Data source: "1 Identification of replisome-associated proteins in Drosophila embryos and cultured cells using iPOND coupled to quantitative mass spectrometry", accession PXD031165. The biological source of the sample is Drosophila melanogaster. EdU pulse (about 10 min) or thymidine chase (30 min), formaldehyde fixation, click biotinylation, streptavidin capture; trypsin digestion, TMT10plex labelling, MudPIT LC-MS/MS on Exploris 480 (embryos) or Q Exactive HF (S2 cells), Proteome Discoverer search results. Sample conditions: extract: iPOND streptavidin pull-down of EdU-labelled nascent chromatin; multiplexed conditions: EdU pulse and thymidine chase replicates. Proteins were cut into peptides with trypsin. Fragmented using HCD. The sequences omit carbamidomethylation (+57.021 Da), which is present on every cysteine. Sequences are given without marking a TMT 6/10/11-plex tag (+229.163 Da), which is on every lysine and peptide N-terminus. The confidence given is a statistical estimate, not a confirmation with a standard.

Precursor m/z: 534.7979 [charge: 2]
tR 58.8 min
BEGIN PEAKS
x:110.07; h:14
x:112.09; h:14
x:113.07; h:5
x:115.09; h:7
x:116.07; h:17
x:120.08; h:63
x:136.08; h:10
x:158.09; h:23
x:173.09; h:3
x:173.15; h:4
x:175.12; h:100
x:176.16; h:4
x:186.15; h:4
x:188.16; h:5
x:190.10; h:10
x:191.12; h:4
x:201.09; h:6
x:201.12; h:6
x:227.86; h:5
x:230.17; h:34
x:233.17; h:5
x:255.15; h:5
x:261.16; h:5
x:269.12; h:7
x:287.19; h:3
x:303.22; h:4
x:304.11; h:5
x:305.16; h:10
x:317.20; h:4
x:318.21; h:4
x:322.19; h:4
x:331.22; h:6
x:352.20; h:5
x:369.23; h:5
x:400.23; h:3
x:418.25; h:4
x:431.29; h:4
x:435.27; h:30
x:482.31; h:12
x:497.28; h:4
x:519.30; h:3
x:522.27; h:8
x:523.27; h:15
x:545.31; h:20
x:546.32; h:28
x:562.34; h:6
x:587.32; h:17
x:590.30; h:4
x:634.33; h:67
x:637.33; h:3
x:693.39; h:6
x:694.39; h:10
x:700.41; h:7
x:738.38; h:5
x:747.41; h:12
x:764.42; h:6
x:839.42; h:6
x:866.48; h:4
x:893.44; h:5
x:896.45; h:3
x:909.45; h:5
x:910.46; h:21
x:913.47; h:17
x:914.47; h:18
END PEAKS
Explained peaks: 175.12 y1+ +R, 322.19 y2+ +F, 435.27 y3+ +L, 637.33 y5+ +SD, 738.38 y6+ +T, 331.22 b1+ +T, 519.30 b3+ +TS, 634.33 b4+ +D, 747.41 b5+ +L, 158.09 y1-NH3+, 305.16 y2-NH3+, 418.25 y3-NH3+, 303.22 a1+, 233.17 internal LF-CO, 261.16 internal LF, 304.11 internal TSD, 112.09 imm. R-NH3, 120.08 imm. F, 230.17 tag ion
Top hit: TTSDLFR (prob. 0.99)
Modifications: only the fixed ones
Formula: C44[13C]4H78N11[15N]O15
Precursor mass error: -0.2 ppm
Intensity explained: 52%
Protein's organism: Drosophila melanogaster